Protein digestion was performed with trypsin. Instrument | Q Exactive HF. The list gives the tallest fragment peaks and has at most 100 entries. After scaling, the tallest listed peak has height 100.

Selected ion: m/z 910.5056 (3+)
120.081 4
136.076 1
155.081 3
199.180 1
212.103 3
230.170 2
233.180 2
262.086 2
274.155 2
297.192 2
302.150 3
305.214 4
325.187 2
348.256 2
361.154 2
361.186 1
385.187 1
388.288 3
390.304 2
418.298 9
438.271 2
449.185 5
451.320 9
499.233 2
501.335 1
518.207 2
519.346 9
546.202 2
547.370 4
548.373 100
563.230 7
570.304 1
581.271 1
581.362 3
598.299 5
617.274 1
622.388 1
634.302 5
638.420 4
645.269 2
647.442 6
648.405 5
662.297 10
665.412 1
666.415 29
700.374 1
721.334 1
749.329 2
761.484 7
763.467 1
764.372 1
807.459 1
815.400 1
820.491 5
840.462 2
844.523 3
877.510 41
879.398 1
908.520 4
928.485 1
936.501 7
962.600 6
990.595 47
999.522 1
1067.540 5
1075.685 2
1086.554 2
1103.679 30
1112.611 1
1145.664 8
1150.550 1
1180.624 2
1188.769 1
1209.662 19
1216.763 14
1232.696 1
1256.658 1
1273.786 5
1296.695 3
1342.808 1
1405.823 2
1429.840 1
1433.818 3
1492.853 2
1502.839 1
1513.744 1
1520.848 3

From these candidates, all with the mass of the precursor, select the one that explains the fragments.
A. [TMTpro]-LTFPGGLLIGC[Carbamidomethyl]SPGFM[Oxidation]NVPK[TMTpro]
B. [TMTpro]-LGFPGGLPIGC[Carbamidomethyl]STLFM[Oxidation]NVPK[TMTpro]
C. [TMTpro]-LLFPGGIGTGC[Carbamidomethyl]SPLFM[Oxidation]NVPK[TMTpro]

[TMTpro]-LTFPGGLLIGC[Carbamidomethyl]SPGFM[Oxidation]NVPK[TMTpro], option A. Matched b and y ions per candidate: 21 for A, 7 for B and 6 for C.

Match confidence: firm, 99%
Fragment matches: 120.081 -> imm. F; 155.081 -> internal PG; 212.103 -> internal PGG; 262.086 -> internal M[Oxidation]N; 302.150 -> internal FPG; 305.214 -> cleaved tag; 325.187 -> internal PGGL; 361.154 -> internal M[Oxidation]NV; 390.304 -> a1; 418.298 -> b1; 438.271 -> internal PGGLL; 449.185 -> internal PGFM[Oxidation]; 451.320 -> y1; 501.335 -> b2-18; 519.346 -> b2; 548.373 -> y2; 563.230 -> internal PGFM[Oxidation]N; 638.420 -> a3; 647.442 -> y3; 648.405 -> b3-18; 662.297 -> internal PGFM[Oxidation]NV; 666.415 -> b3; 761.484 -> y4; 763.467 -> b4; 820.491 -> b5; 844.523 -> y5-64; 877.510 -> b6; 908.520 -> y5; 962.600 -> a7; 990.595 -> b7; 1075.685 -> a8; 1103.679 -> b8; 1112.611 -> y7; 1145.664 -> y8-64; 1188.769 -> a9; 1209.662 -> y8; 1216.763 -> b9; 1232.696 -> y9-64; 1273.786 -> b10; 1296.695 -> y9; 1405.823 -> a11; 1433.818 -> b11; 1492.853 -> a12; 1502.839 -> b12-18; 1513.744 -> y11; 1520.848 -> b12
Likely interfering peptide: [TMTpro]-IYPEEMIQTGISAIDGM[Oxidation]NSIAR/3 at m/z 910.47, with 581.362 -> b2; 764.372 -> y7; 807.459 -> b4; 879.398 -> y8; 936.501 -> b5; 1067.540 -> b6; 1150.550 -> y11; 1180.624 -> b7